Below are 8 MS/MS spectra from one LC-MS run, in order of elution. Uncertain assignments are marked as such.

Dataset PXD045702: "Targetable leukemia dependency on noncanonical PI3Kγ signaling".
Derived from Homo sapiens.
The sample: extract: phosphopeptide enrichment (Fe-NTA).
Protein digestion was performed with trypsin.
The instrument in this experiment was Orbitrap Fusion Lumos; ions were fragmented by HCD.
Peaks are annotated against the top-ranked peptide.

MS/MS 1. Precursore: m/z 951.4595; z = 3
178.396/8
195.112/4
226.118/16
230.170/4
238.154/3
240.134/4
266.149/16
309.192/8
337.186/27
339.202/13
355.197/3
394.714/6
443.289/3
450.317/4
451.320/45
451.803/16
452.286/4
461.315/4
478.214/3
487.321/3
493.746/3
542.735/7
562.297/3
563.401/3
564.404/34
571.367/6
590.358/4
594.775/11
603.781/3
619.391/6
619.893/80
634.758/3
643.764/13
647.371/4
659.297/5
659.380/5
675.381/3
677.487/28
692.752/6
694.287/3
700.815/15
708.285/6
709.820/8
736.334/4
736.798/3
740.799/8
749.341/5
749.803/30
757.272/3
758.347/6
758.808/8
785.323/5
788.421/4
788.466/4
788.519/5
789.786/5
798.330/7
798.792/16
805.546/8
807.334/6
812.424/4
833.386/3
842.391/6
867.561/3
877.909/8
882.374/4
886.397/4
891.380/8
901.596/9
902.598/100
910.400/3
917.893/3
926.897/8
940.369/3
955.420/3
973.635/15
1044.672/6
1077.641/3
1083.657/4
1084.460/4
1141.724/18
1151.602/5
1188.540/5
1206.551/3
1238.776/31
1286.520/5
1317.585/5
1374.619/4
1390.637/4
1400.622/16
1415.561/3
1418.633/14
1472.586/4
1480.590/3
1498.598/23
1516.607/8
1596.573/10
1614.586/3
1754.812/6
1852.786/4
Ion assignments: PP internal = 195.11, PQ internal = 226.12, PAA internal = 240.13, PPA internal = 266.15, PPAA internal = 337.19, PQL internal = 339.20, b4-H3PO4(2+) = 394.71, y5-NH3(2+) = 443.29, y1 = 451.32, y5(2+) = 451.80, PQLI internal = 452.29, b1 = 461.32, b5-H3PO4(2+) = 478.21, y6(2+) = 487.32, b6-H3PO4(2+) = 542.74, PPAAPQ internal = 562.30, y2 = 564.40, y8(2+) = 571.37, b2 = 590.36, y9(2+) = 619.89, b8-H3PO4(2+) = 643.76, b3-H3PO4 = 659.38, y3 = 677.49, b8(2+) = 692.75, b9-H3PO4(2+) = 708.29, b9(2+) = 757.27, b10-H3PO4(2+) = 758.81, b4-H3PO4 = 788.42, y4-NH3 = 788.52, b10-H2O(2+) = 798.79, y4 = 805.55, b11-H3PO4(2+) = 807.33, b4 = 886.40, b13-H3PO4(2+) = 891.38, y5 = 902.60, b14-H3PO4(2+) = 926.90, b13(2+) = 940.37, b5-H3PO4 = 955.42, y6 = 973.64, y7 = 1044.67, b6-H3PO4 = 1084.46, y8 = 1141.72, y9 = 1238.78, b8-H3PO4 = 1286.52, b9-H3PO4 = 1415.56, b10-H3PO4 = 1516.61, b10-H2O = 1596.57, b10 = 1614.59, b14-H3PO4 = 1852.79
Proposed sequence: (tmtpro)-RES(ph)ES(ph)ESDETPPAAPQLIK(tmtpro) [confident]

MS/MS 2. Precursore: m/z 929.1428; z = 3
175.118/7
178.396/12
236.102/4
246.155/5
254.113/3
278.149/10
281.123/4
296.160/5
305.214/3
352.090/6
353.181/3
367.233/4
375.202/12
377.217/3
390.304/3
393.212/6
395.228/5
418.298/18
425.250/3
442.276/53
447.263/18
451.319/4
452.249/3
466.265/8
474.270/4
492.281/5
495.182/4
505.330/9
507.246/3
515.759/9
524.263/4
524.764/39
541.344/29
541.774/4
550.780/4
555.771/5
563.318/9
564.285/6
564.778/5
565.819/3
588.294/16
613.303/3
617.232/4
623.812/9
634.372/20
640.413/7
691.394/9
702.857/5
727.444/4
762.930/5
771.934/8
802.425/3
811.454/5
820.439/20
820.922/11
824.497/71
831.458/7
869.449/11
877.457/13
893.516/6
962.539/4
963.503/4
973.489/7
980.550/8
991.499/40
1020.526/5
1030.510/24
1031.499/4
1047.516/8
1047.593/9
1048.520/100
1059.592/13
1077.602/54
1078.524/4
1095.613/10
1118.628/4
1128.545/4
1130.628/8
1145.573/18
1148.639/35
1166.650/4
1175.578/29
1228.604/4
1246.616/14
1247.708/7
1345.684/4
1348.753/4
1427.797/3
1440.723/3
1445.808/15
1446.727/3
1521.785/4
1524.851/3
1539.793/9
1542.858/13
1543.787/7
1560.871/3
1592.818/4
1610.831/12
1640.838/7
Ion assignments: y1 = 175.12, y2 = 246.16, PPT-H2O internal = 278.15, PPT internal = 296.16, intact tag = 305.21, PS(ph)S internal = 352.09, VPVA internal = 367.23, a1 = 390.30, PPPT internal = 393.21, PPTV internal = 395.23, b1 = 418.30, y4-NH3 = 425.25, y4 = 442.28, y9-H2O(2+) = 447.26, PPTVA internal = 466.27, PPPTV internal = 492.28, b2 = 505.33, y5 = 541.34, PPPTVA internal = 563.32, y11(2+) = 588.29, y12(2+) = 623.81, b3 = 634.37, y6 = 640.41, b4 = 691.39, y7 = 727.44, y16-H3PO4(2+) = 771.93, b5-H2O = 802.43, b5 = 820.44, y16(2+) = 820.92, y8 = 824.50, y17(2+) = 869.45, b6 = 877.46, y9-H2O = 893.52, a7 = 963.50, b7-H2O = 973.49, y10-H3PO4 = 980.55, b7 = 991.50, a8 = 1020.53, b8-H2O = 1030.51, b8-NH3 = 1031.50, b8 = 1048.52, y11-H3PO4 = 1077.60, y10 = 1078.52, b9-NH3 = 1128.55, b9 = 1145.57, y12-H3PO4 = 1148.64, y11 = 1175.58, y12-H2O = 1228.60, y12 = 1246.62, y13-H3PO4 = 1247.71, y13 = 1345.68, y14-H3PO4 = 1348.75, b12 = 1440.72, y15-H3PO4 = 1445.81, y14 = 1446.73, b13-H2O = 1521.79, b13 = 1539.79, y16-H3PO4 = 1542.86, y15 = 1543.79, b14-H2O = 1592.82, b14 = 1610.83, y16 = 1640.84
Proposed sequence: (tmtpro)-LSEGEGNGPPPTVAPS(ph)SPSVVPVAR [leaning] or (tmtpro)-LSEGEGNGPPPTVAPSS(ph)PSVVPVAR [doubtful]
Positional isomers that this scan does not fully resolve.

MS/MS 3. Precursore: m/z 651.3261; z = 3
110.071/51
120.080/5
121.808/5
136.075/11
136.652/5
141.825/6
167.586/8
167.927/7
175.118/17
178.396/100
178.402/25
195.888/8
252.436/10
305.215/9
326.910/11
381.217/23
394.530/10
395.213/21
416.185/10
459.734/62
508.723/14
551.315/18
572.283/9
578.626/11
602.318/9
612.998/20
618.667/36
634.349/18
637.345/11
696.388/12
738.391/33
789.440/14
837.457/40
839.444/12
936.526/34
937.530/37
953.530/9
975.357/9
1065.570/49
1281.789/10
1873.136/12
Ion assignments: Imm-H = 110.07, Imm-Y = 136.08, y1 = 175.12, intact tag = 305.22, b4-H3PO4(2+) = 395.21, b5-H3PO4(2+) = 459.73, b5(2+) = 508.72, b2-H3PO4 = 551.32, precursor-H3PO4(3+) = 618.67, y4 = 637.35, y5 = 738.39, y6 = 837.46, y7 = 936.53, y7 13C = 937.53, y8 = 1065.57
Proposed sequence: (tmtpro)-T(ph)YTHEVVTLWYR [leaning] or (tmtpro)-TYT(ph)HEVVTLWYR [doubtful]
Positional isomers that this scan does not fully resolve.

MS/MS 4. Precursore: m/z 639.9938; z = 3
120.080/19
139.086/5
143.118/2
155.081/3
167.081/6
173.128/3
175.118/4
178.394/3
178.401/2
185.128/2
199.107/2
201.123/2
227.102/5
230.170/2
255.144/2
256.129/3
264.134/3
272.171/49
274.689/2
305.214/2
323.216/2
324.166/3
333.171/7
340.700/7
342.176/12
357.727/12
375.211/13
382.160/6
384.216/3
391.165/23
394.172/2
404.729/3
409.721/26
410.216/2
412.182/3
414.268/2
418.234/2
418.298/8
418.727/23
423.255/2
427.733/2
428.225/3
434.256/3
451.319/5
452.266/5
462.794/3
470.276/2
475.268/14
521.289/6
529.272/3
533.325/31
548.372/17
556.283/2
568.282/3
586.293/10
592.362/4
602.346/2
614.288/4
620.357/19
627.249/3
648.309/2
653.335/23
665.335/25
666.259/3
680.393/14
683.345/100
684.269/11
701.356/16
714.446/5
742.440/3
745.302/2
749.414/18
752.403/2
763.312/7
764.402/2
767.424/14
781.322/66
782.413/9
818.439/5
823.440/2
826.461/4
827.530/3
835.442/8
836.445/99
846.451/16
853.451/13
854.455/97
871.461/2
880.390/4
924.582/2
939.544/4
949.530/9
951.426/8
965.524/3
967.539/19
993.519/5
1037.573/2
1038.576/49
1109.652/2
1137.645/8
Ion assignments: Imm-F = 120.08, PG internal = 155.08, SI-CO internal = 173.13, y1 = 175.12, IA internal = 185.13, SI internal = 201.12, y2-NH3 = 255.14, PGT internal = 256.13, y2 = 272.17, intact tag = 305.21, y7-H3PO4(2+) = 342.18, y7-H2O(2+) = 382.16, y7(2+) = 391.17, b1 = 418.30, y4-H3PO4 = 428.23, y5-H3PO4 = 529.27, b2 = 533.33, y6-H3PO4 = 586.29, y5 = 627.25, y6-H2O = 666.26, b3 = 680.39, y7-H3PO4 = 683.35, y6 = 684.27, b4-H2O = 749.41, y7-H2O = 763.31, b4 = 767.42, y7 = 781.32, y8-H3PO4 = 782.41, a5 = 826.46, b5-H2O = 836.45, y9-H3PO4 = 853.45, b5 = 854.46, y8 = 880.39, a6 = 939.54, b6-H2O = 949.53, y9 = 951.43, b6 = 967.54, b7 = 1038.58, a8 = 1109.65, b8 = 1137.65
Proposed sequence: (tmtpro)-IDFSSIAVPGTSS(ph)PR [fairly confident] or (tmtpro)-IDFSSIAVPGTS(ph)SPR [doubtful]
Positional isomers that this scan does not fully resolve.

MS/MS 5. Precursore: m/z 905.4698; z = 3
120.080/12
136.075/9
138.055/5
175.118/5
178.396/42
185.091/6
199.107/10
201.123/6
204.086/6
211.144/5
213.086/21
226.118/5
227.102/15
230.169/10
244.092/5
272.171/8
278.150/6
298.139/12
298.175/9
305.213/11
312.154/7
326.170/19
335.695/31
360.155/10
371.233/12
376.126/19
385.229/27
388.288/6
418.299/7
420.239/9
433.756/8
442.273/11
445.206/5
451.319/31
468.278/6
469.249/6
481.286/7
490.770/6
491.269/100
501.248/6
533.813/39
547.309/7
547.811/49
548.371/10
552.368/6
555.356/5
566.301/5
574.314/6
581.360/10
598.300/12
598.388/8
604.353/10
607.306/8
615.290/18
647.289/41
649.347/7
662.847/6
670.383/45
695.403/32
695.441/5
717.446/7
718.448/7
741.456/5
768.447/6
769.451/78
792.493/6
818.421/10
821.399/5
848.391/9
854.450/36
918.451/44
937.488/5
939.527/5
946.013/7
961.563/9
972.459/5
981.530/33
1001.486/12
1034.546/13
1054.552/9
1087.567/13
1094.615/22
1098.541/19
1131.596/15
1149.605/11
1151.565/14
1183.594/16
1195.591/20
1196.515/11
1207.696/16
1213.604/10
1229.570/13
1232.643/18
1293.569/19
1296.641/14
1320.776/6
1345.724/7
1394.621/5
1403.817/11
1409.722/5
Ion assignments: y1 = 175.12, PD-CO internal = 185.09, TP internal = 199.11, LP internal = 211.14, PD internal = 213.09, y2 = 272.17, intact tag = 305.21, DVP internal = 312.15, PDI internal = 326.17, b3(2+) = 335.70, PPT(ph) internal = 376.13, b4(2+) = 385.23, b5(2+) = 433.76, b1 = 442.27, b6(2+) = 491.27, y9-H3PO4(2+) = 501.25, b7(2+) = 547.81, b2 = 555.36, y11-H3PO4(2+) = 598.30, b8(2+) = 604.35, y11-CH4SO(2+) = 615.29, y11(2+) = 647.29, b3 = 670.38, a4 = 741.46, b4 = 769.45, y7 = 821.40, y8-CH4SO = 854.45, y8 = 918.45, b6 = 981.53, y9-H3PO4 = 1001.49, b7 = 1094.62, y10-H3PO4 = 1098.54, y11-H3PO4 = 1195.59, y10 = 1196.52, b8 = 1207.70, y11-CH4SO = 1229.57, y11 = 1293.57, y12-H3PO4 = 1296.64, b9 = 1320.78, y12 = 1394.62, b10-H2O = 1403.82, y13-H3PO4 = 1409.72
Proposed sequence: (tmtpro)-HLDVPDIIITPPT(ph)PTGMM(ox)LPR [tentative] or (tmtpro)-HLDVPDIIITPPT(ph)PTGM(ox)MLPR [tentative]
Positional isomers that this scan does not fully resolve.

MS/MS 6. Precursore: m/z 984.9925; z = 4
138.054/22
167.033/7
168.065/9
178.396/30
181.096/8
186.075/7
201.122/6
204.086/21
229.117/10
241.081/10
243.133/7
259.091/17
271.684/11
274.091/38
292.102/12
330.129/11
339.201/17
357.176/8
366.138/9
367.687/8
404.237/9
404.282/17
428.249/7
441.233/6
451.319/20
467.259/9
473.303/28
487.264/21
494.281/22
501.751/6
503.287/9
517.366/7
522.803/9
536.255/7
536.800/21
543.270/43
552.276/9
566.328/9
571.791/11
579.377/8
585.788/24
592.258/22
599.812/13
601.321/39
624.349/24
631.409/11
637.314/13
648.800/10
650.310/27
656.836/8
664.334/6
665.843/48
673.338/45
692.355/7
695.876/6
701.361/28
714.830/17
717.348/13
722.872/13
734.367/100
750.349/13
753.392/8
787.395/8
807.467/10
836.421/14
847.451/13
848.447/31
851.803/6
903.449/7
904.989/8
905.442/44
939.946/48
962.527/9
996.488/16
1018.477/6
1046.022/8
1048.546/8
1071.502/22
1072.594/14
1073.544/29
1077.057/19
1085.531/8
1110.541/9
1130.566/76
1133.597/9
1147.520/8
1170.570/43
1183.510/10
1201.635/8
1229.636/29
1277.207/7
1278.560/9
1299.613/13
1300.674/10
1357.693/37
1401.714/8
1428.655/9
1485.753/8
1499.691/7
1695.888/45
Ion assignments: PLQ internal = 339.20, y8(2+) = 367.69, b1 = 404.28, PTLE internal = 441.23, PLQGA internal = 467.26, b2-H3PO4 = 473.30, PLQGAV internal = 566.33, y7 = 637.31, y8-NH3 = 717.35, y8 = 734.37, b5 = 836.42, y9 = 847.45, y18(2+) = 848.45, y19(2+) = 904.99, b6-H3PO4 = 905.44, y22(2+) = 1048.55, y11 = 1073.54, y23(2+) = 1077.06, y12 = 1130.57, y24(2+) = 1133.60, b8-H2O = 1183.51, y13 = 1229.64, y14 = 1300.67, y15 = 1357.69, y16 = 1485.75, y18 = 1695.89
Proposed sequence: (tmtpro)-VS(ph)PPAS(ph)PTLEVELGSAELPLQGAVGPELPPGGGHGR [confident]

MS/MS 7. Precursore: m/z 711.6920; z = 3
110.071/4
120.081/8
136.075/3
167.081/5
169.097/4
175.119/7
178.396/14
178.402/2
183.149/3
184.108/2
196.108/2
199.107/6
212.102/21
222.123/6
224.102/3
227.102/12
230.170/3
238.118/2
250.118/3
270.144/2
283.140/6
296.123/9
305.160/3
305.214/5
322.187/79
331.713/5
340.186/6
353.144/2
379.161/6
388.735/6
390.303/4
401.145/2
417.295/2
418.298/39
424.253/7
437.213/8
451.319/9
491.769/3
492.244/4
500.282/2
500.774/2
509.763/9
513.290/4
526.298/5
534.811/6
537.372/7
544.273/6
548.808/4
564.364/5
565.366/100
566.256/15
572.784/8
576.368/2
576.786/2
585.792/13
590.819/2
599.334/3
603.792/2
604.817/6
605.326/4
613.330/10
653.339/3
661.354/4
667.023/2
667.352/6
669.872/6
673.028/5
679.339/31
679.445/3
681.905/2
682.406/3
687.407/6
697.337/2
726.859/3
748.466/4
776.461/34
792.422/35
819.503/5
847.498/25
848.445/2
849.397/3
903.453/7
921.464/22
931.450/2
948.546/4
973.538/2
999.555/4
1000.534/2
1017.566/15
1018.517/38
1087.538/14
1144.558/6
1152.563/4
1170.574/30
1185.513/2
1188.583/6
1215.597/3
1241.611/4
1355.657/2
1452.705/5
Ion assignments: Imm-F = 120.08, y1 = 175.12, PN-CO internal = 184.11, PE-CO internal = 199.11, PN internal = 212.10, PE internal = 227.10, PNA internal = 283.14, y2-NH3 = 305.16, intact tag = 305.21, y2 = 322.19, PEL internal = 340.19, a1 = 390.30, b1 = 418.30, y3 = 437.21, y8(2+) = 509.76, a2 = 537.37, y9-H3PO4(2+) = 544.27, b2 = 565.37, y4 = 566.26, y5 = 679.34, PELLED internal = 697.34, a4 = 748.47, b4 = 776.46, y6 = 792.42, a5 = 819.50, b5 = 847.50, y7-H2O = 903.45, y7 = 921.46, b6 = 948.55, b7-H3PO4 = 1017.57, y8 = 1018.52, y9-H3PO4 = 1087.54, y9 = 1185.51, y10-H3PO4 = 1188.58
Proposed sequence: (tmtpro)-LFPNATS(ph)PELLEDFR [confident]

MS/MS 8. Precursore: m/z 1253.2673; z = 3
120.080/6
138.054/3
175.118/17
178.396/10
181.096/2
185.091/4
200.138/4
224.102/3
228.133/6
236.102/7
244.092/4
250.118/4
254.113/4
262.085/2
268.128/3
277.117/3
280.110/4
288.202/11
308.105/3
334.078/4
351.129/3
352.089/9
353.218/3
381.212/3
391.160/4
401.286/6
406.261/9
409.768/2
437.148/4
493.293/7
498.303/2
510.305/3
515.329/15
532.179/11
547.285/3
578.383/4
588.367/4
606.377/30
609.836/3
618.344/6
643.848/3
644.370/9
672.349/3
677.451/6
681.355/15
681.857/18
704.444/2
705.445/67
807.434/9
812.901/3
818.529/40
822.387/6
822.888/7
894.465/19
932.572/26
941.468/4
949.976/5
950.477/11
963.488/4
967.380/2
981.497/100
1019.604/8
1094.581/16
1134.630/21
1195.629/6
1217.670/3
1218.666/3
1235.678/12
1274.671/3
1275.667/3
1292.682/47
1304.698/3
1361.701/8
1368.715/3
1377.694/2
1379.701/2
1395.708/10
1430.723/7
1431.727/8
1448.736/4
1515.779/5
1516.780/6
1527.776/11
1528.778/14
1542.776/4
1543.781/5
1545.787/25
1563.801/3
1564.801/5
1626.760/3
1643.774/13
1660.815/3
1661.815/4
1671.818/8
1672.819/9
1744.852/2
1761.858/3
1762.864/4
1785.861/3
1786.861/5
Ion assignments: Imm-F = 120.08, y1 = 175.12, PS internal = 185.09, LN-CO internal = 200.14, LN internal = 228.13, EN internal = 244.09, TC(cam) internal = 262.09, FE internal = 277.12, C(cam)F-CO internal = 280.11, y2 = 288.20, C(cam)F internal = 308.11, PSS(ph)-H2O internal = 334.08, PSS(ph) internal = 352.09, FEN internal = 391.16, y3 = 401.29, b1 = 406.26, C(cam)FE internal = 437.15, b2 = 493.29, y4-NH3 = 498.30, y4 = 515.33, a3 = 578.38, b3-H2O = 588.37, b3 = 606.38, y5 = 644.37, a4 = 677.45, y12-H3PO4(2+) = 681.36, y12-H3PO4(2+) 13C = 681.86, b4 = 705.45, y6 = 807.43, b5 = 818.53, y14(2+) = 822.39, y14(2+) 13C = 822.89, y7 = 894.47, b6 = 932.57, y8-H2O = 963.49, y8 = 981.50, b7 = 1019.60, y9 = 1094.58, b8 = 1134.63, y10 = 1195.63, b9-H2O = 1217.67, b9-H2O 13C = 1218.67, b9 = 1235.68, y11-H2O = 1274.67, y11-H2O 13C = 1275.67, y11 = 1292.68, y12-H3PO4 = 1361.70, b10-H2O = 1377.69, b10 = 1395.71, y13-H3PO4 = 1448.74, b11 = 1542.78, b11 13C = 1543.78, y14-H3PO4 = 1545.79, y14 = 1643.77, y15-H3PO4 = 1660.82, y15-H3PO4 13C = 1661.82, b12 = 1671.82, b12 13C = 1672.82, y16-H3PO4 = 1761.86, y16-H3PO4 13C = 1762.86, b13 = 1785.86, b13 13C = 1786.86
Proposed sequence: (tmtpro)-TSLVLNSDTC(cam)FENLTDPSS(ph)PTISSYENLLR [fairly confident]